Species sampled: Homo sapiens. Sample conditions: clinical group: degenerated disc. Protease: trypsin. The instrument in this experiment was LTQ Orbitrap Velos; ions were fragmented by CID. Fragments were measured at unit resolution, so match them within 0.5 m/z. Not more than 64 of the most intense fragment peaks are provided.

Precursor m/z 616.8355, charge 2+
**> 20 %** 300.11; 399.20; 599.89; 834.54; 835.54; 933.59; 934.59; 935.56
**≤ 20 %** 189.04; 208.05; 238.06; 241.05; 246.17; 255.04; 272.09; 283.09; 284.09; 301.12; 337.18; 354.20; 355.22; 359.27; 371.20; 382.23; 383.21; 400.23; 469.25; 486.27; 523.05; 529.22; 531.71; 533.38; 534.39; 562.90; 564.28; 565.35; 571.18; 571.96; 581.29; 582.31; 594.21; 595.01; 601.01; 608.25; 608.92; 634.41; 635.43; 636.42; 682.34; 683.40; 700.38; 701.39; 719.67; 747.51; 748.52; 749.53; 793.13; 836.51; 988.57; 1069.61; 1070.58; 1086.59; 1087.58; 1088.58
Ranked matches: {"[Carbamidomethyl]-NQVSLTC[Propionamide]LVK": 0.30}
Peak labels:
  246.17 y2
  359.27 y3
  533.38 y4
  634.41 y5
  747.51 y6
  834.54 y7
  933.59 y8
  300.11 b2
  399.20 b3
  486.27 b4
  700.38 b6
  1086.59 b9
  283.09 b2-17
  382.23 b3-17
  469.25 b4-17
  581.29 b5-18
  682.34 b6-18
  683.40 b6-17
  1069.61 b9-17
  272.09 a2
  371.20 a3
  400.23 b3 iso1